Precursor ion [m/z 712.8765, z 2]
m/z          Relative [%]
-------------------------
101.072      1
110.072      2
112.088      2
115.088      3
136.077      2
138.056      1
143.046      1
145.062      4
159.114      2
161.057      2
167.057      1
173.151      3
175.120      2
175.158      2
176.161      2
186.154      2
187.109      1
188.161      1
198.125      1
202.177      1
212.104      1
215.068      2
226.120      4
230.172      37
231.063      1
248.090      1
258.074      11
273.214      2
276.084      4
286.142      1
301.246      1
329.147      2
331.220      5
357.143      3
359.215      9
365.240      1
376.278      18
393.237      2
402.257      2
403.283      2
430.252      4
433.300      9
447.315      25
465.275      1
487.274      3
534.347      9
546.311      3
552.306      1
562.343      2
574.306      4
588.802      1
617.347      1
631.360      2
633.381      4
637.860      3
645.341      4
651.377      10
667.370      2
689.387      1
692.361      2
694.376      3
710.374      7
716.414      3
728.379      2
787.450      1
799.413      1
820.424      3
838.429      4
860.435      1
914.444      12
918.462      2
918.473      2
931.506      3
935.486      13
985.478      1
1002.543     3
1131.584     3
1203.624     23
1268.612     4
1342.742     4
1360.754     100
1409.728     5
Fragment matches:
intact tag 230.172
y2 447.315
y1 376.278
b8-CH4SO 914.444
b1 359.215
a1 331.220
b5 645.341
b4 574.306
y4 633.381
b2 430.252
y9-CH4SO 1002.543
b3 487.274
a4 546.311
y8-CH4SO 931.506
y5-CH4SO 716.414
a2 402.257
y3 562.343
b6-CH4SO 728.379
a5 617.347
b9-CH4SO 985.478
Matches:
1. (tmt)-EAGSAM(ox)ADAK(tmt), confident, 99%
Modified residues: a TMT 6/10/11-plex tag on the N-terminus, oxidation on M6 and a TMT 6/10/11-plex tag on K10
Elemental formula: C53[13C]8H103N13[15N]2O21S
Calculated monoisotopic mass: 1423.7383 Da
Precursor error: +0.1 ppm
Source protein: LIPOPROTEIN (H16_A3341, Q0K6G1)
Residues: 80-89
Observed mass: 1423.738 Da
Stretches of unproven order: none

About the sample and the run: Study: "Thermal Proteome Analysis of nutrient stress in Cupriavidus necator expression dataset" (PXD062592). Taxon: Cupriavidus necator H16. Experimental condition: strain: H16; material: cells. Protease used: trypsin. Spectra were acquired on Q Exactive. Processing: isotope clusters collapsed and converted to charge 1; other peaks left as measured.